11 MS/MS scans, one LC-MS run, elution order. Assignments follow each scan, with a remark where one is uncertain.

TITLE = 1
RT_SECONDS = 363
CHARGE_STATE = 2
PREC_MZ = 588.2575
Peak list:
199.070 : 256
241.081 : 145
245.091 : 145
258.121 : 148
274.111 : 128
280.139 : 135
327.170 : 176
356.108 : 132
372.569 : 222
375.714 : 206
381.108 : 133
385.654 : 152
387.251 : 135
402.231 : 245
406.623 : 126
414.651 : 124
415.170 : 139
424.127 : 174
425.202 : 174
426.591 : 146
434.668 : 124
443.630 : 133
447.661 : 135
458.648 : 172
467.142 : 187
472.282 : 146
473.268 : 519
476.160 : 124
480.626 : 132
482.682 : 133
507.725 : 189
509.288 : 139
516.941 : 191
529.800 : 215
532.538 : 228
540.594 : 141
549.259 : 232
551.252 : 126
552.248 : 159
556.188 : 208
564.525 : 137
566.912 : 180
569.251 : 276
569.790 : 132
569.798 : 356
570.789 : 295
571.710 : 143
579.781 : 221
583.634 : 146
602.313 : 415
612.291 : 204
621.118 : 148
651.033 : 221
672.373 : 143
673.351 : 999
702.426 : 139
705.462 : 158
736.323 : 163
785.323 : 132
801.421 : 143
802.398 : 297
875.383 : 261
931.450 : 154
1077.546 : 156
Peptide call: EDEEAEAPTGK - very high
Peak identities: 673.351: y7, 473.268: y5, 602.313: y6, 802.398: y8, 402.231: y4, 556.188: b5-H2O, 931.450: y9, 356.108: b3-H2O

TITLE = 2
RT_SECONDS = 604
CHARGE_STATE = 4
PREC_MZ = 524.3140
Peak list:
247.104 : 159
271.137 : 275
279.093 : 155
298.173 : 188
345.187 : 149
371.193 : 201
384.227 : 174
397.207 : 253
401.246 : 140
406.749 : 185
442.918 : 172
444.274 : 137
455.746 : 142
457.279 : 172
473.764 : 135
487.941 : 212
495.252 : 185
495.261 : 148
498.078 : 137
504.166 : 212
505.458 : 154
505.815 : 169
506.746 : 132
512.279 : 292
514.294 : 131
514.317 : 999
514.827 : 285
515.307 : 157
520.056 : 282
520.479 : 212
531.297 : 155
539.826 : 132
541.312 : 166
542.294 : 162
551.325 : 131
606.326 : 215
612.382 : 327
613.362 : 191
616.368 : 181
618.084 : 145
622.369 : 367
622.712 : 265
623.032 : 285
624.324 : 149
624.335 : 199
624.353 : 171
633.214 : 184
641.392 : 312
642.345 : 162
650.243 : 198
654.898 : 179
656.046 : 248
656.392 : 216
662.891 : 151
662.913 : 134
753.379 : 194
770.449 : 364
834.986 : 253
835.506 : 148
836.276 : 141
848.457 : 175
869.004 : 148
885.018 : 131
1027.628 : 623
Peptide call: KTPVSEKTPVPAKRLVSEK - high
Peak identities: 514.317: y9++, 1027.628: y9, 622.369: y17+++, 770.449: b7, 612.382: y11++, 520.056: p-NH3++++, 834.986: y15++, 656.046: y18+++, 624.335: b6-H2O, 457.279: y8-NH3++, 642.345: b6, 662.891: y12++

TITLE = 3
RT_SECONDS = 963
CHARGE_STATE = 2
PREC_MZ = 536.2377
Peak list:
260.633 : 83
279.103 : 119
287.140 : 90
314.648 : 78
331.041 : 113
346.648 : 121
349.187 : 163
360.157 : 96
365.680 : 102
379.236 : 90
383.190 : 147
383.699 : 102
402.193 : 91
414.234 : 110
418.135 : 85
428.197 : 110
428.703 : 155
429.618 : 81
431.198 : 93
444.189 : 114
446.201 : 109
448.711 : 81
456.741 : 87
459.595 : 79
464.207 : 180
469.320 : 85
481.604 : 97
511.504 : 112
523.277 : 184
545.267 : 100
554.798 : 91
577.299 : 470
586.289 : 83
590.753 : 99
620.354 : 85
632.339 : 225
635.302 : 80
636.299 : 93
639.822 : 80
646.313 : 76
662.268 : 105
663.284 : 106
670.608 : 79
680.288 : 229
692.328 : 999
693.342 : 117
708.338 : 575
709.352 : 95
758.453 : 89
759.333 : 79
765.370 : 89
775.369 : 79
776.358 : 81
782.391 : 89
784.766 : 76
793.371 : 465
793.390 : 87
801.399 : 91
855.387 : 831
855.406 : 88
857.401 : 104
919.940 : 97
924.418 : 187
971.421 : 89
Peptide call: TDYGKDLME - very high
Peak identities: 692.328: y6, 855.387: y7, 793.371: b7, 680.288: b6, 924.418: b8, 349.187: int YGK, 279.103: y2, 414.234: int GKDL, 428.197: y7++, 662.268: b6-H2O, 360.157: int DLM, 776.358: b7-NH3, 635.302: y5, 775.369: b7-H2O

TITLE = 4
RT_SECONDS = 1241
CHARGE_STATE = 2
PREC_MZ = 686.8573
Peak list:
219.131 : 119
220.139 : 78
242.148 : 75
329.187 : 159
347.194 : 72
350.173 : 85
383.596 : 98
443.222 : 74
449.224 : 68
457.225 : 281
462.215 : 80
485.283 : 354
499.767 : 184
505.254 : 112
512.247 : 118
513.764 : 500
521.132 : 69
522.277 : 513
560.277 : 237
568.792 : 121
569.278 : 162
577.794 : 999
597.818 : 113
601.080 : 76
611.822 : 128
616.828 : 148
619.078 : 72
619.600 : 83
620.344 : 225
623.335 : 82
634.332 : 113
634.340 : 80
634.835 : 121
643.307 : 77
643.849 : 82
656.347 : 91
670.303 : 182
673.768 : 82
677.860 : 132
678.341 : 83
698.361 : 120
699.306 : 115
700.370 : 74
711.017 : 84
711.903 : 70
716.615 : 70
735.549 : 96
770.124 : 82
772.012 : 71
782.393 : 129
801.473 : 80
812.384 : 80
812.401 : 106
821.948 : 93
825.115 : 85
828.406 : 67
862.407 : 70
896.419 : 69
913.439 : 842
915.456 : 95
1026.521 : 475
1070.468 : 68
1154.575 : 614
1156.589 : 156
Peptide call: TLNRPDSELQLS - high
Peak identities: 577.794: b10++, 913.439: b8, 1154.575: b10, 513.764: b9++, 1026.521: b9, 485.283: b4, 457.225: b8++, 670.303: int PDSELQ, 569.278: b10-NH3++, 329.187: b3, 677.860: p-H2O++, 568.792: b10-H2O++, 634.835: b11++ isotope, 219.131: y2, 634.332: b11++, 505.254: b9-NH3++, 678.341: p-NH3++, 242.148: int LQ, 347.194: y3, 896.419: b8-NH3

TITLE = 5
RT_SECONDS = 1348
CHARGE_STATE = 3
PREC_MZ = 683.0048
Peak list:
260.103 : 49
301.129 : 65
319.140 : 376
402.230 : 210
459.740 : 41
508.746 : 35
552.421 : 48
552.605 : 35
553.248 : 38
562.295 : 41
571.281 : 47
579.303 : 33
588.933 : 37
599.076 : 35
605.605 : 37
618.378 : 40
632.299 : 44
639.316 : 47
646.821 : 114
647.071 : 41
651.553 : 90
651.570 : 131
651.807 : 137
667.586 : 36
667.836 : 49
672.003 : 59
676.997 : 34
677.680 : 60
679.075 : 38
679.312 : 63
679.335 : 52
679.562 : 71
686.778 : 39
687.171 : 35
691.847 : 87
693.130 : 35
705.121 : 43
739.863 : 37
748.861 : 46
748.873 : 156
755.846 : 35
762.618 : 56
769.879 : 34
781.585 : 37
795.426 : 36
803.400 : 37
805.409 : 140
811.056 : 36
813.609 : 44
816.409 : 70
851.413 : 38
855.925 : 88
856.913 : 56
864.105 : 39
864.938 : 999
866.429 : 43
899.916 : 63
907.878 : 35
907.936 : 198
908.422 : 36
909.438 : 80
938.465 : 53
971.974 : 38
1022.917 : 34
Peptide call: NGFPTAAHTGAAREGVYNLT - low
Peak identities: 864.938: y17++, 319.140: b3, 907.936: b18++, 855.925: y17-H2O++, 816.409: y16++, 301.129: b3-H2O, 938.465: y18++, 676.997: p-H2O+++

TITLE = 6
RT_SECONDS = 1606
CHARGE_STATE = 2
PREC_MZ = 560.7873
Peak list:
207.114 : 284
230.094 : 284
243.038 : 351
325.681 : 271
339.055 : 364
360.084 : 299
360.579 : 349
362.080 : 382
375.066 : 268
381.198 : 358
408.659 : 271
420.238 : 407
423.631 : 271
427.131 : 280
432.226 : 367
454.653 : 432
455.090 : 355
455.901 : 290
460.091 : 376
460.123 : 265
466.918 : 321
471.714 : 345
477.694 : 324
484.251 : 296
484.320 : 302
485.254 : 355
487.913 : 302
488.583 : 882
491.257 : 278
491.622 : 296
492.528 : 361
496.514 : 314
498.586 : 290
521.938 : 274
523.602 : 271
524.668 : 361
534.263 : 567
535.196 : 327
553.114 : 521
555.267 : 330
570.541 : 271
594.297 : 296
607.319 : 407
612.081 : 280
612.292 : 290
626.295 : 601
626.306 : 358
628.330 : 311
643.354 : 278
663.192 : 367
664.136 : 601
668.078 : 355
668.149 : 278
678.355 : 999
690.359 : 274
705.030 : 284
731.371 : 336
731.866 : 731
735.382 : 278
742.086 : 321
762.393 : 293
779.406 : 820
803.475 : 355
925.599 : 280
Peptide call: no peptide assigned

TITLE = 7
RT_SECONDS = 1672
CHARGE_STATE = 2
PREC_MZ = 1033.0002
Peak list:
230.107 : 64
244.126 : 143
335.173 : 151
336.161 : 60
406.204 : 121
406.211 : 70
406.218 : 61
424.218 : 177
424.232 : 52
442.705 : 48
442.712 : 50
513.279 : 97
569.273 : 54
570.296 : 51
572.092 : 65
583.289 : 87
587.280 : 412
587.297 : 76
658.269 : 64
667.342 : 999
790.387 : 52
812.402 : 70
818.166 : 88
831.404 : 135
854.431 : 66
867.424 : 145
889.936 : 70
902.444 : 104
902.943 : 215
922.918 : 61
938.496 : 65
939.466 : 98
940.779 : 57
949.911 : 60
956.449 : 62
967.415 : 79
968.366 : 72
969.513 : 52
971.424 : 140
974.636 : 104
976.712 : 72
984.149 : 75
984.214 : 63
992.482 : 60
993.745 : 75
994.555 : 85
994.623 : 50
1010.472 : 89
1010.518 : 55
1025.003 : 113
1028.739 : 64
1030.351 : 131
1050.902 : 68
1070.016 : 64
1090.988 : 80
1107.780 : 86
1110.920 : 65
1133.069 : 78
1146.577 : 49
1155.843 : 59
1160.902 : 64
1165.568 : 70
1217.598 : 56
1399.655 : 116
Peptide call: APPSAYPGPTAPGAYPGPTAPGA - high
Peak identities: 667.342: y8, 587.280: b6, 424.218: b5, 335.173: b4-H2O, 244.126: y3, 939.466: b10, 812.402: y9-H2O, 406.211: b5-H2O, 992.482: b11-H2O, 1217.598: b14-H2O, 569.273: b6-H2O, 570.296: y7, 1146.577: b13-H2O

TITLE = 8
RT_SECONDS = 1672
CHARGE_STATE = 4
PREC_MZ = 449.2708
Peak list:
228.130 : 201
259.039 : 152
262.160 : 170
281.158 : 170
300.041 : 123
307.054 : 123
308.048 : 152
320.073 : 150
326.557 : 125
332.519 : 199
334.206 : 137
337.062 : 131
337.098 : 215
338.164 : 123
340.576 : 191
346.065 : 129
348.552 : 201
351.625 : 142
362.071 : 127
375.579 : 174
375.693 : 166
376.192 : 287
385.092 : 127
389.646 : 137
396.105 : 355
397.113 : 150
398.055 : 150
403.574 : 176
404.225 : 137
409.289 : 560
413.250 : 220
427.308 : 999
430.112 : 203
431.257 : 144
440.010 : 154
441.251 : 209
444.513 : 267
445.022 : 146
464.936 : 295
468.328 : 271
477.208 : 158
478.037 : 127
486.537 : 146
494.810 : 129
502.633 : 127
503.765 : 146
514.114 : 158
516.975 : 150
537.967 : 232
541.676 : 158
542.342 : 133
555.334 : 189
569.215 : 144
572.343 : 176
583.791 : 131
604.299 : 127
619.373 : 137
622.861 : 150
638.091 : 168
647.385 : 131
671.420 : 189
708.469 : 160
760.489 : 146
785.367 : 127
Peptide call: no peptide assigned

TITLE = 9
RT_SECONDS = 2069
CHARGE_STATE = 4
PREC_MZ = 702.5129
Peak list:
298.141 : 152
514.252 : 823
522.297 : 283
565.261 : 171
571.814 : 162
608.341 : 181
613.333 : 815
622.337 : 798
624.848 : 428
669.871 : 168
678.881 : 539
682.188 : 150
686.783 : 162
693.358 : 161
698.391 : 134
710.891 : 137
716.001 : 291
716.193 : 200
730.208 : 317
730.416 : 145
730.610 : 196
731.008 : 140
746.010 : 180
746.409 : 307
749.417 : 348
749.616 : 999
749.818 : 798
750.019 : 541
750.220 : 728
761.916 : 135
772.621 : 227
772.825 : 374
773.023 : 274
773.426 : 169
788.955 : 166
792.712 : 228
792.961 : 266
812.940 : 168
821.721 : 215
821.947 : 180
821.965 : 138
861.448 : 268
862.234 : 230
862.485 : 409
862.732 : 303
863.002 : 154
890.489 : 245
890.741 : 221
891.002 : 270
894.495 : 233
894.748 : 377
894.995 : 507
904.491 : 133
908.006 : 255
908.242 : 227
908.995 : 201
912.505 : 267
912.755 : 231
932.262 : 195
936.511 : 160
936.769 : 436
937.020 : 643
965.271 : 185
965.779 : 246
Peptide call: unidentified

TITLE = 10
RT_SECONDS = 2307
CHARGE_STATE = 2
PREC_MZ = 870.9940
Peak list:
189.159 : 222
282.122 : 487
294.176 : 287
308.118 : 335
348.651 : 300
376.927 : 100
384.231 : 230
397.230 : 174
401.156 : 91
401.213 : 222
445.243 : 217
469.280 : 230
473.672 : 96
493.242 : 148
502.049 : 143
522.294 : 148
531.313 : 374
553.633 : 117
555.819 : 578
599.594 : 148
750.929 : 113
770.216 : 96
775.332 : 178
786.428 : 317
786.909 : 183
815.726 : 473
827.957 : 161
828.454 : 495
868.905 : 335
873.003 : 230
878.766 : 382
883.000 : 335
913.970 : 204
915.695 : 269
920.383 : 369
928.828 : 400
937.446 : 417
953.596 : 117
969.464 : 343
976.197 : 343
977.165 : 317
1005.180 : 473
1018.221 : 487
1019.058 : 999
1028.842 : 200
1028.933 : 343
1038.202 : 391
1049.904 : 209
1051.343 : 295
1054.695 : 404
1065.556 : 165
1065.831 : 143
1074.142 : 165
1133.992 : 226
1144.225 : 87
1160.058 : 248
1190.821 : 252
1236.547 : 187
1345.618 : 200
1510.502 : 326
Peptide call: none found

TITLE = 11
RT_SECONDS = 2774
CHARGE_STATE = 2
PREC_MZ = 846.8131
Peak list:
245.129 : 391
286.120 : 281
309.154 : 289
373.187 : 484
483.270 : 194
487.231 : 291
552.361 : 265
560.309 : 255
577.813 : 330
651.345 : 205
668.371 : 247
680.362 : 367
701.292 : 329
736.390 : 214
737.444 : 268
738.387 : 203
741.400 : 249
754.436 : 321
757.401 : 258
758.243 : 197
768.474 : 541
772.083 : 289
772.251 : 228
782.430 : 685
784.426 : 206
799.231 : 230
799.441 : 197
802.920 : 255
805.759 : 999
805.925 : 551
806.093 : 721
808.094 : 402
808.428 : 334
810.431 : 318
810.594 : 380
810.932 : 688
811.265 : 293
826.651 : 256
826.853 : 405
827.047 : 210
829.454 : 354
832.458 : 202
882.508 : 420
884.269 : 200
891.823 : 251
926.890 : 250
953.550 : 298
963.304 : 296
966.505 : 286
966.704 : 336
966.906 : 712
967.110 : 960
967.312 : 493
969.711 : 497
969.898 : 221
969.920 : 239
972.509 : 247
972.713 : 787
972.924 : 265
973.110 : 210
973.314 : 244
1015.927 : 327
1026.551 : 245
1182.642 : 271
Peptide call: no confident match

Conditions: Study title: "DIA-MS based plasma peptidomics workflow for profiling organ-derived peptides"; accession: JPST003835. The sample material stems from Mus musculus. Experimental condition: material: kidney; extract: endogenous peptide extract. Enzyme: none (no digestion step). The instrument was timsTOF HT.